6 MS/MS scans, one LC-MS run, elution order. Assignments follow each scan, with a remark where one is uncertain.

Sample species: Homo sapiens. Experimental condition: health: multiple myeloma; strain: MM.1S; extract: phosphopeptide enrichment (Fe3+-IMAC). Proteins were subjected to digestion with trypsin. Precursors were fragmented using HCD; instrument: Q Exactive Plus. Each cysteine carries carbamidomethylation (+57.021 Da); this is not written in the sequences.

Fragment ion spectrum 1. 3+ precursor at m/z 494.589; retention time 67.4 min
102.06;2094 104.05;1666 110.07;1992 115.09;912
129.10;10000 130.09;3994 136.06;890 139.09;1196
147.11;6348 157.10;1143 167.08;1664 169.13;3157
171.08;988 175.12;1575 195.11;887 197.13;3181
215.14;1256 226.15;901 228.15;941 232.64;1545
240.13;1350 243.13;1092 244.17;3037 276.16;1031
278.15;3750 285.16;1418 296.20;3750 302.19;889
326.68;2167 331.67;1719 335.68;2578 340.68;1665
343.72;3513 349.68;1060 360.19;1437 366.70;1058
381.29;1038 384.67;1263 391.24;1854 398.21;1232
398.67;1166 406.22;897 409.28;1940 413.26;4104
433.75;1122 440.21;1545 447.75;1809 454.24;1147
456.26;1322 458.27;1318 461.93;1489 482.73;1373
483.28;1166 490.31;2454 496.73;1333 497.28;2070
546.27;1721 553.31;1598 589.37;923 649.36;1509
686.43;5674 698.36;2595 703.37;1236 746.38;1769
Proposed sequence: ARGKS(ph)SEPVVIMK
Chance of being right: 65%
Not ruled out: ARGKSS(ph)EPVVIMK, 35%
The fragments leave the site open.
Peaks accounted for for the first candidate: immonium E 102.06, immonium M 104.05, y1-H2O 129.10, y1-NH3 130.09, y1 147.11, int(PV-CO) 169.13, int(PV) 197.13, b2 228.15, y2 278.15, b3 285.16, int(PVV) 296.20, y6^2+ 343.72, b7-H3PO4^2+ 349.68, y3 391.24, b8-H3PO4^2+ 398.21, b7^2+ 398.67, int(PVVI) 409.28, b4 413.26, b9-H3PO4^2+ 447.75, precursor-H3PO4^3+ 461.93, y4 490.31, b9^2+ 496.73, b10-H3PO4^2+ 497.28, b10^2+ 546.27, y5 589.37, y6 686.43, b7-H3PO4 698.36

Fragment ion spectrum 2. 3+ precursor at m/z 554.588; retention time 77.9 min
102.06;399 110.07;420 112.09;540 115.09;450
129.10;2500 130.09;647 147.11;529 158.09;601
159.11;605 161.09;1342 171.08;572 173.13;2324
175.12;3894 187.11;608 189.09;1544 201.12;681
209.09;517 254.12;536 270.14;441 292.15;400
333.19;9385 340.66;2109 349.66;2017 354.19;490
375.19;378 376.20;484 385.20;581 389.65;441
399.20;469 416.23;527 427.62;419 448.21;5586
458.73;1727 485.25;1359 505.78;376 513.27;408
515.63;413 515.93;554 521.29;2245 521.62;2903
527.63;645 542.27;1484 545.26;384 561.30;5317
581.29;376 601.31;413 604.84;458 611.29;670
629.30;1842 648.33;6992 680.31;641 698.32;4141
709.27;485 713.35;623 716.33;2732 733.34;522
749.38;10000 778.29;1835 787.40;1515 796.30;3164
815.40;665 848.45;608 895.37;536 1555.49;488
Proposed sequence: SRTAS(ph)GSSVTSLDGTR
Chance of being right: 90%
Peaks accounted for: immonium R-NH3 112.09, y1-NH3 158.09, int(SV-CO) 159.11, int(TS-CO) 161.09, int(TS-H2O) 171.08, int(VT-CO) 173.13, y1 175.12, int(SV) 187.11, int(TS) 189.09, int(VT) 201.12, y3 333.19, y7^2+ 375.19, b4-NH3 399.20, b4 416.23, y4 448.21, b10-H3PO4^2+ 458.73, b5-H3PO4 485.25, b6-H3PO4 542.27, y5 561.30, b7-H3PO4 629.30, y6 648.33, b7-H2O 709.27, b8-H3PO4 716.33, y7 749.38, b8-H2O 796.30, b9-H3PO4 815.40, y8 848.45, b9-H2O 895.37

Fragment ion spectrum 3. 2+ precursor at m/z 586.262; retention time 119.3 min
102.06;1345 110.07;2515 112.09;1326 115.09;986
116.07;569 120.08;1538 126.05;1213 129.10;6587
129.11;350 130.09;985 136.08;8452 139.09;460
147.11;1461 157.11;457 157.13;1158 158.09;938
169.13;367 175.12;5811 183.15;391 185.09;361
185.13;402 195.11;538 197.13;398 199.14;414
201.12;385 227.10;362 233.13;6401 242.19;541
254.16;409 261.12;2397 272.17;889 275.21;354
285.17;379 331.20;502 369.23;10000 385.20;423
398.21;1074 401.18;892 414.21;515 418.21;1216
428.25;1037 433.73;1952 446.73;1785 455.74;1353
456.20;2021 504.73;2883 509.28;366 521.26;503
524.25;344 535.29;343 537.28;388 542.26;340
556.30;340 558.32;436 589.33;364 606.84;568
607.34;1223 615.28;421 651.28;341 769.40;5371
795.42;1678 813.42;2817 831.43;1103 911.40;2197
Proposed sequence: YPPYTT(ph)PPR
Chance of being right: 50%
Not ruled out: YPPYT(ph)TPPR, 45%
The fragments leave the site open.
Peaks accounted for for the first candidate: immonium R-NH3 112.09, immonium R 129.11, immonium Y 136.08, y1-H2O 157.11, y1-NH3 158.09, y1 175.12, int(PP) 195.11, a2 233.13, y2-H2O 254.16, b2 261.12, y2 272.17, y3 369.23, y8-H3PO4^2+ 455.74, y8^2+ 504.73, precursor-H3PO4^2+ 537.28, y5 651.28, y7-H3PO4 813.42, y7 911.40

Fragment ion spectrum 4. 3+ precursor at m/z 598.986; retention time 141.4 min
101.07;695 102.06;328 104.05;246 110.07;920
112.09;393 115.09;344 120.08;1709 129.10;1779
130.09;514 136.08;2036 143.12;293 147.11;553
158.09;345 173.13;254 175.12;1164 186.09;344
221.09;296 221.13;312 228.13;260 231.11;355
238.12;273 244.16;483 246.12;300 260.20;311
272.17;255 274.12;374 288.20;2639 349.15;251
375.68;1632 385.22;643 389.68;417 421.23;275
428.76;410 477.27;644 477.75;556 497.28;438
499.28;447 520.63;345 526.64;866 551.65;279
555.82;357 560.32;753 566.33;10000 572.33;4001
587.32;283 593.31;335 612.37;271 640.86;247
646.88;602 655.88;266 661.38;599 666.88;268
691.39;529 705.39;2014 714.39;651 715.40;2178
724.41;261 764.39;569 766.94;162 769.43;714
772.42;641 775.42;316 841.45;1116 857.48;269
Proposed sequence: FTRS(ph)LLRPGQAAELR
Chance of being right: 55%
Not ruled out: FT(ph)RSLLRPGQAAELR, 40%
The fragments leave the site open.
Peaks accounted for for the first candidate: immonium Q 101.07, immonium E 102.06, immonium R-NH3 112.09, immonium F 120.08, y1-NH3 158.09, y1 175.12, int(GQ) 186.09, a2 221.13, b2-H2O 231.11, y2 288.20, y8^2+ 421.23, b7-H3PO4^2+ 428.76, b7^2+ 477.75, y9^2+ 499.28, y10^2+ 555.82, precursor-H3PO4^3+ 566.33, b5-H3PO4 587.32, precursor-NH3^3+ 593.31, y11^2+ 612.37, b12-H3PO4^2+ 640.86, y12-H3PO4^2+ 646.88, b13-H3PO4^2+ 705.39, y8 841.45

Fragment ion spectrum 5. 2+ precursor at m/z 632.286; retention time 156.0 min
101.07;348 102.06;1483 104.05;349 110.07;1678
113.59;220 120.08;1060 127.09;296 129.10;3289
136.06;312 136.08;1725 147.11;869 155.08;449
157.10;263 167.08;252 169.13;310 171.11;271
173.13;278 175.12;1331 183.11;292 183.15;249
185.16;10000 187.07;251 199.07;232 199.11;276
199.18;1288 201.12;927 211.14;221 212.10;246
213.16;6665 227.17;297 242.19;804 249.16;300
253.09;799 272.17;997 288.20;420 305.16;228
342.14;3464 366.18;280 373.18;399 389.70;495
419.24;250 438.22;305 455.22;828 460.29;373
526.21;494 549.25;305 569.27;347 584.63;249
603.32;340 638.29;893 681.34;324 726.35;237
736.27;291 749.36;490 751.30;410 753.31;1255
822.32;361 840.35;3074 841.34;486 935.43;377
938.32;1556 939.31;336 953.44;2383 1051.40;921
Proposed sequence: VLLSDS(ph)NLHDA
Chance of being right: 98%
Peaks accounted for: immonium H 110.07, int(LS-CO) 173.13, int(LS-H2O) 183.11, a2 185.16, y2-H2O 187.07, int(LL-CO) 199.18, int(LS) 201.12, b2 213.16, int(LL) 227.17, int(HD) 253.09, y3 342.14, int(LHD) 366.18, y4 455.22, y9^2+ 526.21, y5 569.27, y6-H3PO4 638.29, y6 736.27, y7-H3PO4 753.31, y8-H3PO4 840.35, y8 938.32, y9-H3PO4 953.44, y9 1051.40

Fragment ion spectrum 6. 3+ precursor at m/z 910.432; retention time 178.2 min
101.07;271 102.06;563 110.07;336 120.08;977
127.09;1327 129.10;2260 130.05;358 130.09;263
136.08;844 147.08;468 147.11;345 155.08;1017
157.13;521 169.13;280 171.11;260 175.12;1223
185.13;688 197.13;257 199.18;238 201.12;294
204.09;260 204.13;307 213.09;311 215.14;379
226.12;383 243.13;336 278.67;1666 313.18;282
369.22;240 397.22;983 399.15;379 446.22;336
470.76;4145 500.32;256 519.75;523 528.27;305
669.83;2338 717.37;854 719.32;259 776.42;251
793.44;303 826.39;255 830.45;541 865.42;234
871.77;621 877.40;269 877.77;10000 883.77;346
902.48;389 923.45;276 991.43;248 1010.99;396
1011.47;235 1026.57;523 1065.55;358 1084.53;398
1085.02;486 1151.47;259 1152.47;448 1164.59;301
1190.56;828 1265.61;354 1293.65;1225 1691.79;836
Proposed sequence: LIRDFQEYVEPGEDFPAS(ph)PQRR
Chance of being right: 90%
Peaks accounted for: immonium Q 101.07, immonium E 102.06, immonium F 120.08, int(PG-CO) 127.09, immonium Y 136.08, int(PG) 155.08, y1 175.12, a2 199.18, int(PQ) 226.12, y4^2+ 278.67, y5-H3PO4^2+ 313.18, y7-H3PO4^2+ 397.22, int(PGED) 399.15, y7^2+ 446.22, y8-H3PO4^2+ 470.76, y8^2+ 519.75, y9-H3PO4^2+ 528.27, y12-H3PO4^2+ 669.83, y7-H3PO4 793.44, y15-H3PO4^2+ 865.42, precursor-H3PO4^3+ 877.77, b7 902.48, b8 1065.55, b9 1164.59, b10 1293.65, b14 1691.79